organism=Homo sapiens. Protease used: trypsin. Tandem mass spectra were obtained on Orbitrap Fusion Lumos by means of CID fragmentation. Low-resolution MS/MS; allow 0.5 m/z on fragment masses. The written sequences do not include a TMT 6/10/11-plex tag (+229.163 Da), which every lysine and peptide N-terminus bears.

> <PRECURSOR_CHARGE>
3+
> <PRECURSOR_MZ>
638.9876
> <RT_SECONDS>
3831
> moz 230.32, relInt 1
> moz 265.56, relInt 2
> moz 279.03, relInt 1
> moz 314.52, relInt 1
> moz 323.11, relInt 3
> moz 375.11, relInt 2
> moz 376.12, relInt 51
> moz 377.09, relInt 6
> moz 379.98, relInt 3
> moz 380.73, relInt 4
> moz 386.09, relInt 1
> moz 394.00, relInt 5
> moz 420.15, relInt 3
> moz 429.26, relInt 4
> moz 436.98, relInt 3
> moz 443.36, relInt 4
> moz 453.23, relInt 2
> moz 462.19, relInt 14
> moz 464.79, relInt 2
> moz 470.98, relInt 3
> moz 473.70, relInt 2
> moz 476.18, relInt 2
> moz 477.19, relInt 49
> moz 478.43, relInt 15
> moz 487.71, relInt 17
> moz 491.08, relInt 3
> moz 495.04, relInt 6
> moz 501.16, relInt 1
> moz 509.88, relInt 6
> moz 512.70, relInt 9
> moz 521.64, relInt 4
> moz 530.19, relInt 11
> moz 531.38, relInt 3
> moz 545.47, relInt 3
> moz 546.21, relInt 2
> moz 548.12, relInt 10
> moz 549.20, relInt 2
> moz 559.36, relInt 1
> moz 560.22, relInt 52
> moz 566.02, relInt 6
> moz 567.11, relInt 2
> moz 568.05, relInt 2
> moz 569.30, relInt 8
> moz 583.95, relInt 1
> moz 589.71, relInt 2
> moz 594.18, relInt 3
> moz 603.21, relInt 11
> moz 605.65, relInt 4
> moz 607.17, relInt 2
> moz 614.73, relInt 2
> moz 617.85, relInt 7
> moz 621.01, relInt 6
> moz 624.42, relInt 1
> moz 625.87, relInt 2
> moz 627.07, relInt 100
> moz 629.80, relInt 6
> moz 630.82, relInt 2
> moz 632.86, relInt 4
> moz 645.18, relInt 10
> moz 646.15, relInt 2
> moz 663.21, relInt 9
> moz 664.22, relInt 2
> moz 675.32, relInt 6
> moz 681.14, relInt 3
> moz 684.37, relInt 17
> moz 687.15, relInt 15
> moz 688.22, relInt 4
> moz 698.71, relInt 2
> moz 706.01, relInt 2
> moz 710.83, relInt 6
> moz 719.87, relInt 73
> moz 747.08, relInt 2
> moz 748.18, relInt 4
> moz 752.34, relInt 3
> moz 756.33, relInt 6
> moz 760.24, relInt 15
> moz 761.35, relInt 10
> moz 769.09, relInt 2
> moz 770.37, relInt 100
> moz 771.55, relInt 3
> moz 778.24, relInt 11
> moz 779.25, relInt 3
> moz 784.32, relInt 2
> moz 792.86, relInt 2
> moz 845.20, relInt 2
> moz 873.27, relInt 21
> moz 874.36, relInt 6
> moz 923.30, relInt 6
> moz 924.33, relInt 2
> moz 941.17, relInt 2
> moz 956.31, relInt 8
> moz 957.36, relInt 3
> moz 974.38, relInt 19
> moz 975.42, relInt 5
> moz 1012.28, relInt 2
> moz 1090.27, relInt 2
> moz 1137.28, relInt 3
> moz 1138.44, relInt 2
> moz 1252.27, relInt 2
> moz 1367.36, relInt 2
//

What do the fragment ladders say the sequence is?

With m/z 638.9876 and charge 3+, the precursor has a neutral mass of 1913.941 Da.

y series, read from the C-terminus, starting from water plus a proton (19.018):
y1 376.12: +357.10 = K(+229.16)
y2 477.19: +101.07 = T
y3 548.12: +70.93 = A
y4 663.21: +115.09 = D
y5 778.24: +115.03 = D
Remainder from the last y ion to MH+: 1136.71 = a stretch of undetermined residues

b ions read from the N-terminal end; the starting point is a proton (1.007):
b(n) 687.15: +686.14 = a stretch of undetermined residues
b(n) 873.27: +186.12 = W
b(n) 974.38: +101.11 = T
b(n) 1137.28: +162.90 = Y
b(n) 1367.36: +230.08 = a gap consistent with D + D, or E + T, or M + V
Remainder from the last b ion to MH+ minus water: 529.58 = a stretch of undetermined residues

Together the steps give <gap 686.14>WTYDDATK, with each open stretch written as its mass.

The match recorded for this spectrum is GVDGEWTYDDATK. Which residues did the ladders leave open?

686.14: [+229.1629]-GVDGE, 686.344 by calculation
The whole peptide comes to 1913.941 Da, against 1913.941 measured.

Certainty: 0.99
Peaks accounted for:
770.37: b12++
627.07: b9++
719.87: b11++
560.22: b8-H2O++
376.12: y1
477.19: y2
873.27: b6
974.38: b7
487.71: b7++
684.37: b10++
760.24: y5-H2O
687.15: b5
462.19: y6-H2O++
530.19: y3-H2O or a4
778.24: y5
645.18: y4-H2O
548.12: y3
512.70: y7-H2O++
663.21: y4
569.30: b8++
956.31: b7-H2O
923.30: y6-H2O
874.36: b6 13C
377.09: y1 13C
975.42: b7 13C
688.22: b5 13C
521.64: y7++
605.65: y8-H2O++
1137.28: b8
779.25: y5 13C
957.36: b7-H2O 13C
1367.36: b10
1138.44: b8 13C
664.22: y4 13C
549.20: y3 13C
646.15: y4-H2O 13C
924.33: y6-H2O 13C